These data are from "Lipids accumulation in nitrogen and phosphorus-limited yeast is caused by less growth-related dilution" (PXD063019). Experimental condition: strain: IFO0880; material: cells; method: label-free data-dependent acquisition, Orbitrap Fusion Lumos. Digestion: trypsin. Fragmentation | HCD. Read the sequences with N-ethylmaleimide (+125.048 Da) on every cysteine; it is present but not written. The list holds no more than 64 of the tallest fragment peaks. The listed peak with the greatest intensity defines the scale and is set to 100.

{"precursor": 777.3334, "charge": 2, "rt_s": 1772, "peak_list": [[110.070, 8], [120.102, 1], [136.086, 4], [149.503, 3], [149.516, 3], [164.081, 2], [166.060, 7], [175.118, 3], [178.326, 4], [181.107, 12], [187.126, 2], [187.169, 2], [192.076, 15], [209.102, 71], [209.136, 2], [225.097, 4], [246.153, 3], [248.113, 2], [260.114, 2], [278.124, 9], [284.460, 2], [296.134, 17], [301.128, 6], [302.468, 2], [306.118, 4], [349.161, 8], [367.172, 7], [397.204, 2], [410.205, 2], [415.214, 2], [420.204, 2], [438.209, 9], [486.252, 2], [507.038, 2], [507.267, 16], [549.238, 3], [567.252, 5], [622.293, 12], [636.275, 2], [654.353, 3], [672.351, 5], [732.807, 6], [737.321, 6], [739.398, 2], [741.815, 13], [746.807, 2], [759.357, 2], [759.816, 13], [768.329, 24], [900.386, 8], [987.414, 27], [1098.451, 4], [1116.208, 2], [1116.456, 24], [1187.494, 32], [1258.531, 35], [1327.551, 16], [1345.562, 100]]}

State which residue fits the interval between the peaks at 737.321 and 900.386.
With a residue mass of 163.063, tyrosine (Y) matches the gap of 163.065.

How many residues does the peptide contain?
Length: 14 residues.

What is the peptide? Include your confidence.
AHSAAESYDDFNAR, near certain, 99%

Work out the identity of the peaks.
175.12: y1
246.15: y2
507.27: y4
622.29: y5
737.32: y6
900.39: y7
987.41: y8
1116.46: y9
1187.49: y10
1258.53: y11
1345.56: y12
741.82: y13++
209.10: b2
296.13: b3
367.17: b4
438.21: b5
567.25: b6
1098.45: y9-H2O
1327.55: y12-H2O
732.81: y13-H2O++
278.12: b3-H2O
349.16: b4-H2O
549.24: b6-H2O
636.28: b7-H2O
181.11: a2
768.33: parent-H2O++
225.10: internal-HS
110.07: Imm-H